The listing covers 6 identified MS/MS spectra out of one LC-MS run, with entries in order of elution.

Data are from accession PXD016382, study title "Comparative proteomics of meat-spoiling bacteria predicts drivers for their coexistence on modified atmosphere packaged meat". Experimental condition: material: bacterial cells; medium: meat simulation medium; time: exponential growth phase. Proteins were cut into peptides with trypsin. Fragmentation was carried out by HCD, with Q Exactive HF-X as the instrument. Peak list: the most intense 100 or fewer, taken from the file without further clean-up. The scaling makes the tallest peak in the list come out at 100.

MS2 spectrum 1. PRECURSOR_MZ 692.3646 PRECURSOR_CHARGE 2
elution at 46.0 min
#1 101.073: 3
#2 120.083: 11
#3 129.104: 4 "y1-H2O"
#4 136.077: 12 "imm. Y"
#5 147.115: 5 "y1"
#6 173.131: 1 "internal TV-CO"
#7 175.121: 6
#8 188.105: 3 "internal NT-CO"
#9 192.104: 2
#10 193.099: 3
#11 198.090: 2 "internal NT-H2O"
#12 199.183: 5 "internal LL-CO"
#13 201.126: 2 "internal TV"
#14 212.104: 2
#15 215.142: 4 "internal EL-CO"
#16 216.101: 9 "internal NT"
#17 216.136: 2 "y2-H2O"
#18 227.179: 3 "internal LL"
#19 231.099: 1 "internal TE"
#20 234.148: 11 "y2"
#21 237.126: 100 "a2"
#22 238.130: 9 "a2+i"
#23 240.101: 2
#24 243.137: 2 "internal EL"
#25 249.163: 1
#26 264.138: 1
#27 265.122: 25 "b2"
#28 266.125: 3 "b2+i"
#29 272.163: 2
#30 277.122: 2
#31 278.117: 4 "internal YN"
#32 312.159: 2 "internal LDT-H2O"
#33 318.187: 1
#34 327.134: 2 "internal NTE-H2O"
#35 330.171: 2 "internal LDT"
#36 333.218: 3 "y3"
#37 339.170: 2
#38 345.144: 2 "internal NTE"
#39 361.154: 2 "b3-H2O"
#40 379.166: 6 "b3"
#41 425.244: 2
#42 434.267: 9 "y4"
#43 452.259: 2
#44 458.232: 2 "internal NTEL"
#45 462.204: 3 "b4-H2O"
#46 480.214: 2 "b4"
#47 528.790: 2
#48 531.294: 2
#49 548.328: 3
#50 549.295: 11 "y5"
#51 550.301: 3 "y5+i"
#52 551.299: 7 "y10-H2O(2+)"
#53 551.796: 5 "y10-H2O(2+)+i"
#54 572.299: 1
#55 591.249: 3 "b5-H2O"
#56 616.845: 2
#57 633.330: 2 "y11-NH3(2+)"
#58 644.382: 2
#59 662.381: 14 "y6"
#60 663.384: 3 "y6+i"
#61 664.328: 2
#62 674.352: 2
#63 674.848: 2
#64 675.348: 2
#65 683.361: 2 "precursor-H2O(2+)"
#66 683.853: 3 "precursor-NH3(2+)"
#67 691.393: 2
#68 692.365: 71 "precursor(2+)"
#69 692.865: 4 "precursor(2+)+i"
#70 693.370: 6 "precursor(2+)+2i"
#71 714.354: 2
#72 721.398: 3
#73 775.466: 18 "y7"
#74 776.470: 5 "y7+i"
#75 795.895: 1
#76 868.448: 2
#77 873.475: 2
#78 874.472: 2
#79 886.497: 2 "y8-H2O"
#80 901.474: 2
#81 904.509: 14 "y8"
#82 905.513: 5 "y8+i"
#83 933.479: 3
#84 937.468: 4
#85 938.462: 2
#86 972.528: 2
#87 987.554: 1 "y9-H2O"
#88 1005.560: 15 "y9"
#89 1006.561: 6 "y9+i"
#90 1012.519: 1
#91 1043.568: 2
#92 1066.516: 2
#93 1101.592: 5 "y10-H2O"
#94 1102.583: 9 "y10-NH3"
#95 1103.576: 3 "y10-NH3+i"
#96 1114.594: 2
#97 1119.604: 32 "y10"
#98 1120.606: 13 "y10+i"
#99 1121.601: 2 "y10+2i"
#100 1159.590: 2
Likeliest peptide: TYNTELLDTVSK 99%
Calculated monoisotopic mass: 1382.6929 Da; Matched intensity: 84%; Cleavages seen: 10 of 11; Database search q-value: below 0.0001; Stretches of unproven order: T1-Y2
Likely also present: LGFEGGQM(ox)PLYR (2+), giving y1 at 175.121 | b3 at 318.187 | y4 at 548.328 | y8 at 937.468 | y9 at 1066.516

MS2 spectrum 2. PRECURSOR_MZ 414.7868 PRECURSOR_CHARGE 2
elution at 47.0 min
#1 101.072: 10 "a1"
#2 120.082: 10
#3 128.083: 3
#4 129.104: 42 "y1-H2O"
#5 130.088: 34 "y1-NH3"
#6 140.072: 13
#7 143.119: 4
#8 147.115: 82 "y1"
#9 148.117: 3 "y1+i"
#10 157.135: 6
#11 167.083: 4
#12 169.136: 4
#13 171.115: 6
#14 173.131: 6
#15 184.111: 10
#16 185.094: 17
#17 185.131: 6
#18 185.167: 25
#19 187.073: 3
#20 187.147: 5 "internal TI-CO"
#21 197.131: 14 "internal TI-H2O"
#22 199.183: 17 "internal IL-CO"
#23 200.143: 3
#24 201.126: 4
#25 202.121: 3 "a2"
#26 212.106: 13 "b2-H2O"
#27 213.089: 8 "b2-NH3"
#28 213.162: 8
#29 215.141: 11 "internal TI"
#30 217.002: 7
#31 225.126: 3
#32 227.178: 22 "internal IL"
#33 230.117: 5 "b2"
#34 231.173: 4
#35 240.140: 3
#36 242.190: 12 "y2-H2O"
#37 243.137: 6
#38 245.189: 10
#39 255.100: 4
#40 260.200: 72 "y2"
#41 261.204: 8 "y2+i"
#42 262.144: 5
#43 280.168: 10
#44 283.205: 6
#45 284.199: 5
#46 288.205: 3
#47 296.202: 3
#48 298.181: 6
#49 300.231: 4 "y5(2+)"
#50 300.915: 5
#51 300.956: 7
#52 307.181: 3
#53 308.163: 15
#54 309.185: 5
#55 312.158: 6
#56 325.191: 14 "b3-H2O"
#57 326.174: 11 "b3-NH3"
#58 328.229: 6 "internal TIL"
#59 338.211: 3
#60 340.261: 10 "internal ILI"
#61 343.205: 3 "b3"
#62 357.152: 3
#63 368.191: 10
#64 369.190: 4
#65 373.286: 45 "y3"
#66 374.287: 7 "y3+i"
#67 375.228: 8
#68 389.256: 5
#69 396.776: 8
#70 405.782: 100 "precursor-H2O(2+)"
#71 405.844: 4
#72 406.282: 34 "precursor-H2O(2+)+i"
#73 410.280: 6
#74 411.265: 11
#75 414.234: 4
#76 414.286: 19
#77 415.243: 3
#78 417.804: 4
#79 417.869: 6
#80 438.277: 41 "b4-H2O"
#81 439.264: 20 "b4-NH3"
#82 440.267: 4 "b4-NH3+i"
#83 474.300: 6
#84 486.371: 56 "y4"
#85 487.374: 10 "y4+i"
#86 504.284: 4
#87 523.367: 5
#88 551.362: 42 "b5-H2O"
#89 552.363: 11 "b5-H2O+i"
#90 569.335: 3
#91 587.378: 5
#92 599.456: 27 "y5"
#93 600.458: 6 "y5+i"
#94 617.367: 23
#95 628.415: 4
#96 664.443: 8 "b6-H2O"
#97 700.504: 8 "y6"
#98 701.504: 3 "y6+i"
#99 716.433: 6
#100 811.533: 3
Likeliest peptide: QTILILK 98%
Calculated monoisotopic mass: 827.5480 Da; Matched intensity: 67%; Cleavages seen: 6 of 6; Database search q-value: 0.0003; Stretches of unproven order: none

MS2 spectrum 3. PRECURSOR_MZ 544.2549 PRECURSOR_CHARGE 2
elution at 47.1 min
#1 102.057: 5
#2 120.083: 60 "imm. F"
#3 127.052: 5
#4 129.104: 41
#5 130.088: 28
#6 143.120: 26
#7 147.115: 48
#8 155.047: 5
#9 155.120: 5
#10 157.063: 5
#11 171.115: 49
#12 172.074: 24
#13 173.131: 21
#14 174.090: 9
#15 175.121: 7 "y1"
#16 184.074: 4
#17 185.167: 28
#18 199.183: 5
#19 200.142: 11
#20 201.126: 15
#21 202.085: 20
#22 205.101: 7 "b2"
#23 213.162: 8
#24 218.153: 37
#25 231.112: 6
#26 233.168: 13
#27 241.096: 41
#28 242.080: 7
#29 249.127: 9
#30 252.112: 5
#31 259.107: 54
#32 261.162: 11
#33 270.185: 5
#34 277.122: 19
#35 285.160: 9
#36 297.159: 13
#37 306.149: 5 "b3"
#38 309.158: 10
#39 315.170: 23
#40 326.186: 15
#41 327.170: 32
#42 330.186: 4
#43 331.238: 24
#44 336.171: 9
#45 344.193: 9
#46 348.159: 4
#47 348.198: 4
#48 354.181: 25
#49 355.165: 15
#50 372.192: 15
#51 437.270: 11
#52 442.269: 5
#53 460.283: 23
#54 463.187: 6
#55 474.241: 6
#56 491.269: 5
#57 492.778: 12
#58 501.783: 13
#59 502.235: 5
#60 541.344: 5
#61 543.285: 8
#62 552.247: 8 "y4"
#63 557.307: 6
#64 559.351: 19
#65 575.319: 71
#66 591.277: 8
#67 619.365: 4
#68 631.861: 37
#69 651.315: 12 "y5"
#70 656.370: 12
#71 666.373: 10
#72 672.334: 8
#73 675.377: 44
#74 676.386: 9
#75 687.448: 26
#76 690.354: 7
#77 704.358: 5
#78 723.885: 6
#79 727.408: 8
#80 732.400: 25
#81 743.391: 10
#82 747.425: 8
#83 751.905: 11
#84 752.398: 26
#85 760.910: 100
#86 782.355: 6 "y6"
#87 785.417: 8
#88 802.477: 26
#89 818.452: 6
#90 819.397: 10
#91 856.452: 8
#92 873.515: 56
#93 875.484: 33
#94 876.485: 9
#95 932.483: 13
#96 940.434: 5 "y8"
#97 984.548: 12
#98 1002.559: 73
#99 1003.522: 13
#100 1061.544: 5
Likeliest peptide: FGTMVDFDR 90%
Calculated monoisotopic mass: 1086.4804 Da; Matched intensity: 6%; Cleavages seen: 6 of 8; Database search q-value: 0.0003; Stretches of unproven order: D6-D8

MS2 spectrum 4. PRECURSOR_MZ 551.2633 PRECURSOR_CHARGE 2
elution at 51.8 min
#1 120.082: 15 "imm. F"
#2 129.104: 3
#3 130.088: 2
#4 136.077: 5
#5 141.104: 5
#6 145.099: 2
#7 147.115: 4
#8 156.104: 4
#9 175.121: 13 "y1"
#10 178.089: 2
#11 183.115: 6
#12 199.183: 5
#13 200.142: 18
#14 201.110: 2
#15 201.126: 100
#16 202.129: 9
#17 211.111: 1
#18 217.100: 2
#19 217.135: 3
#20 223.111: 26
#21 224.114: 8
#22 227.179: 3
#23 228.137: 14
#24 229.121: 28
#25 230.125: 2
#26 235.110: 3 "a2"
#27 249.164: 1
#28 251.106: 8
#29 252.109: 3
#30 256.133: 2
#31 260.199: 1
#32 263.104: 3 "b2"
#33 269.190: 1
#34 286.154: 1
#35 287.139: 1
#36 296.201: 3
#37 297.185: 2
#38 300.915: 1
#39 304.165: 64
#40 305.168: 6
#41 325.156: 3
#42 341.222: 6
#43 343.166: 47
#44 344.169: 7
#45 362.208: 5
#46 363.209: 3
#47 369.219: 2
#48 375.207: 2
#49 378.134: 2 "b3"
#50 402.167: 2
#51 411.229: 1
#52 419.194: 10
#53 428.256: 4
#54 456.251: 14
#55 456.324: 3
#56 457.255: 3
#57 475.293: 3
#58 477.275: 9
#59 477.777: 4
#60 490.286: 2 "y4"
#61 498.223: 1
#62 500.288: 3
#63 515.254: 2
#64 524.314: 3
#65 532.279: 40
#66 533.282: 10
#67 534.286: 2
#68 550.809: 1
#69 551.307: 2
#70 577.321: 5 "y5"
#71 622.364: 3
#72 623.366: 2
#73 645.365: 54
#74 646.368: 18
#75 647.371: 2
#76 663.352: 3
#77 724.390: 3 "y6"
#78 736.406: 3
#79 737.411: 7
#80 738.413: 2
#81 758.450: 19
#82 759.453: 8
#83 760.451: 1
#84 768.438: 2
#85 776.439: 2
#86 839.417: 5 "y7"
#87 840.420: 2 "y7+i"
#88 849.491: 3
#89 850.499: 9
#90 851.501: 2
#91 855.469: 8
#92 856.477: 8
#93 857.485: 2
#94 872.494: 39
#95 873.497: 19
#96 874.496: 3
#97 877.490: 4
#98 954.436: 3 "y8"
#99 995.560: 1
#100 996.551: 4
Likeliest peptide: FDDFSAMIR 90%
Calculated monoisotopic mass: 1100.4961 Da; Matched intensity: 7%; Cleavages seen: 6 of 8; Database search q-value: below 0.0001; Stretches of unproven order: A6-I8
Likely also present: DINLIIDER (2+), giving b2 at 229.121 | y2 at 304.165 | b3 at 343.166 | y3 at 419.194 | b4 at 456.251 | y4 at 532.279 | y5 at 645.365 | y6 at 758.450 | y7 at 872.494

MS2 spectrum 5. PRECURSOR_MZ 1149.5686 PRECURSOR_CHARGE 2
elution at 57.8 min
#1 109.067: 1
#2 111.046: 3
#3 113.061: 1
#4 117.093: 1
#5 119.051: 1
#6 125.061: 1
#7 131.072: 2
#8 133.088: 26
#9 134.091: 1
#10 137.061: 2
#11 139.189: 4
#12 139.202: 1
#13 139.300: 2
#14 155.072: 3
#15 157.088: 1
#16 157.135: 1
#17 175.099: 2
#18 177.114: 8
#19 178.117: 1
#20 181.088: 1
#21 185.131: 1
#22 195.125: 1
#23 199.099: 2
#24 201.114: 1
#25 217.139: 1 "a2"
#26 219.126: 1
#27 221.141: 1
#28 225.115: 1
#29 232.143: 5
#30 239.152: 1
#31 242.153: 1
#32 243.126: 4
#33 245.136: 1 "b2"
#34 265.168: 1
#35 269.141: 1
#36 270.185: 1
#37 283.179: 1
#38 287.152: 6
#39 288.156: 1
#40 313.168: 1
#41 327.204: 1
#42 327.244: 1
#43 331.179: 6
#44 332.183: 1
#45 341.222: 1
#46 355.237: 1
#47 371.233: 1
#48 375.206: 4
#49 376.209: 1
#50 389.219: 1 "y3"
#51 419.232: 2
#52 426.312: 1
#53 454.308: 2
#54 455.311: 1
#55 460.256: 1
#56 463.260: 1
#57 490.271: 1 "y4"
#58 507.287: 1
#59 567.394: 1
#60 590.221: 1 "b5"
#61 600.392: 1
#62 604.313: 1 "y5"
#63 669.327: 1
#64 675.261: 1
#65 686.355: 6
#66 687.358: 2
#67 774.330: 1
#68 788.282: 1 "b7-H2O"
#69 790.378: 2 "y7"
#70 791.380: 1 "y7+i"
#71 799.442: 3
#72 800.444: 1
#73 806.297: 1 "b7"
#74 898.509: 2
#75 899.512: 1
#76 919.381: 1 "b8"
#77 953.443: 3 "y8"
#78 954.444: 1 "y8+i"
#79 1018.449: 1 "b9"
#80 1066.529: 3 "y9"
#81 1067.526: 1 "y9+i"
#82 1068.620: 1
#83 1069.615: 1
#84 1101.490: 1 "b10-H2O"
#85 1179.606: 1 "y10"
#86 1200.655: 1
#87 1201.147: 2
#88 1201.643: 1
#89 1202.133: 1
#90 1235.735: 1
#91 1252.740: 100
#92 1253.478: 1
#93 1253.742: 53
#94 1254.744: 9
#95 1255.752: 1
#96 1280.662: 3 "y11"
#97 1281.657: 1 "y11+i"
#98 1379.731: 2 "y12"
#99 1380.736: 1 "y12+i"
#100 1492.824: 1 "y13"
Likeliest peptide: MIDDDSEIVTIIYGENTNQK 90%
Calculated monoisotopic mass: 2297.0733 Da; Matched intensity: 8%; Cleavages seen: 12 of 19; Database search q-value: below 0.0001; Stretches of unproven order: M1-I2, S6-E7, G14-E15, N18-K20

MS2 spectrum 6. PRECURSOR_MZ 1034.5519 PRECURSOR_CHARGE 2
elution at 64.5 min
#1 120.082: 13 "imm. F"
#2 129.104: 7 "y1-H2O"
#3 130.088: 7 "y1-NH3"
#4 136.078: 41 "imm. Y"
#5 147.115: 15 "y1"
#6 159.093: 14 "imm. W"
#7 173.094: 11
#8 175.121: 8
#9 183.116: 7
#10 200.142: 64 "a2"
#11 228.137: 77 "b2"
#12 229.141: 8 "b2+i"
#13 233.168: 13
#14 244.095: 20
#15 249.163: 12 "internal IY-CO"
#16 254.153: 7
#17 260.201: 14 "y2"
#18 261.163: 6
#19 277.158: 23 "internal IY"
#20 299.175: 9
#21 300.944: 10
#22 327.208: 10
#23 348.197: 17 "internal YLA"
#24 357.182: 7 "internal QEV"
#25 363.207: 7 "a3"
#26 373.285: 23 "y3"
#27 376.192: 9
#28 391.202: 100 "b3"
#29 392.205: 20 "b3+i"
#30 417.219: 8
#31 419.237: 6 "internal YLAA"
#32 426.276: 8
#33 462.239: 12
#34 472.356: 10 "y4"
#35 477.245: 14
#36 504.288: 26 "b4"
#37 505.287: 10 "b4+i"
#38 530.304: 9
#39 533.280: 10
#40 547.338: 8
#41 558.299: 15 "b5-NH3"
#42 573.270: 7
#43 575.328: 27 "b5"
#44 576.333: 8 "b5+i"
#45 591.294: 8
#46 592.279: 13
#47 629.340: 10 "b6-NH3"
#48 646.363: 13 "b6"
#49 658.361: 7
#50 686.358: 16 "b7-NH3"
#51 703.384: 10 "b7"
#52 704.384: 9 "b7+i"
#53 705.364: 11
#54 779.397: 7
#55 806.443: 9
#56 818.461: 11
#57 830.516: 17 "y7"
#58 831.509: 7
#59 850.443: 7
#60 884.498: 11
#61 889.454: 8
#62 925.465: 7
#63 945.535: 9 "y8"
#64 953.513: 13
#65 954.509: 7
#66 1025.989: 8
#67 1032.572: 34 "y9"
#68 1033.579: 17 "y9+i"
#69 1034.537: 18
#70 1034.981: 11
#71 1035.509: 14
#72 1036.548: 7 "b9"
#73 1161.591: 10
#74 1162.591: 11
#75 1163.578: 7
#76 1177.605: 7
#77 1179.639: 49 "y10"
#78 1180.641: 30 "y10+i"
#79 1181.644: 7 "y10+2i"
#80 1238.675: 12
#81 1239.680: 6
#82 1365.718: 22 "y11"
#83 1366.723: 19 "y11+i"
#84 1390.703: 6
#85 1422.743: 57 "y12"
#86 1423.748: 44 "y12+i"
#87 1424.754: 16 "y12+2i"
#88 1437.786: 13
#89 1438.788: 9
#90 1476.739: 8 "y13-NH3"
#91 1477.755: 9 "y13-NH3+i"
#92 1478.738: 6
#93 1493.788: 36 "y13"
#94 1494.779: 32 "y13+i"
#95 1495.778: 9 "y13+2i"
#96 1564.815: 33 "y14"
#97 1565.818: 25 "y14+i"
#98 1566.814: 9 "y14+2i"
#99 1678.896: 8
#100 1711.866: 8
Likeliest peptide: NIYLAAGWFSDTQEVLLK 99%
Calculated monoisotopic mass: 2067.0677 Da; Matched intensity: 71%; Cleavages seen: 14 of 17; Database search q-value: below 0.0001; Stretches of unproven order: N1-I2, T12-E14